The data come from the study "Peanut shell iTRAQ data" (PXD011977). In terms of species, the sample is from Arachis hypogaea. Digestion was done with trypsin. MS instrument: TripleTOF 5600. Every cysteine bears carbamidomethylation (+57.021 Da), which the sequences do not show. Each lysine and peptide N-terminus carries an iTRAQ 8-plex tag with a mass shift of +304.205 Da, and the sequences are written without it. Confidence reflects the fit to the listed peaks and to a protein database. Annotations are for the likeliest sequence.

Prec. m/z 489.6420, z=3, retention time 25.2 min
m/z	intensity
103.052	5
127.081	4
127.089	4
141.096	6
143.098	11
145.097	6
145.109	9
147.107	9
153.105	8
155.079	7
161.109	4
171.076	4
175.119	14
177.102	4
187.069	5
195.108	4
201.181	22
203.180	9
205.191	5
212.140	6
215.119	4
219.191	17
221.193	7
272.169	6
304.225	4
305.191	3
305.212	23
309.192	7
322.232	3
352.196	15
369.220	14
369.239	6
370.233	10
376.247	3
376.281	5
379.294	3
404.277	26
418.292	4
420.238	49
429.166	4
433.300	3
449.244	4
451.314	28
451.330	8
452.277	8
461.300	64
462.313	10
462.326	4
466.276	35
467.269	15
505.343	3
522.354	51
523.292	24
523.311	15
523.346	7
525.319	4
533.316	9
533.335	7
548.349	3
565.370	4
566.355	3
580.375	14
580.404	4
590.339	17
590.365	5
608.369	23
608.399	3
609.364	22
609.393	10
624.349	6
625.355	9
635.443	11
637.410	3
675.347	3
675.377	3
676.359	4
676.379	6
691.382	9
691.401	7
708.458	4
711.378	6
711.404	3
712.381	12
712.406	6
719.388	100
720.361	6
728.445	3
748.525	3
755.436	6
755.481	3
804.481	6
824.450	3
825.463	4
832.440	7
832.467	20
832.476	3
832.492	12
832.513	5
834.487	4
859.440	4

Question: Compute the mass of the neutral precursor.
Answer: 1465.904 Da, the result of (m/z minus 1.00728) times 3.

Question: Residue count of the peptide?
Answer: Residue count: 8.

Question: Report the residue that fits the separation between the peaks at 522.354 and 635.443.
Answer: The interval measures 113.089 and matches leucine or isoleucine (L/I), residue mass 113.084.

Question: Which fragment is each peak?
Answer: 451.314 is y1; 522.354 is y2; 635.443 is y3; 748.525 is y4; 420.238 is b1; 533.316 is b2; 590.339 is b3; 719.388 is b4; 832.467 is b5; 305.212 is whole tag

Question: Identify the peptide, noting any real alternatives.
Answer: DIGELIAK
How sure: very strong, 99%
Alternative assignments: none
Further peaks fit a co-eluting peptide: VGFFSTGPPPR (3+), giving 175.119 is y1; 272.169 is y2; 369.220 is y3; 461.300 is b2; 466.276 is y4; 608.369 is b3; 711.378 is y7; 755.436 is b4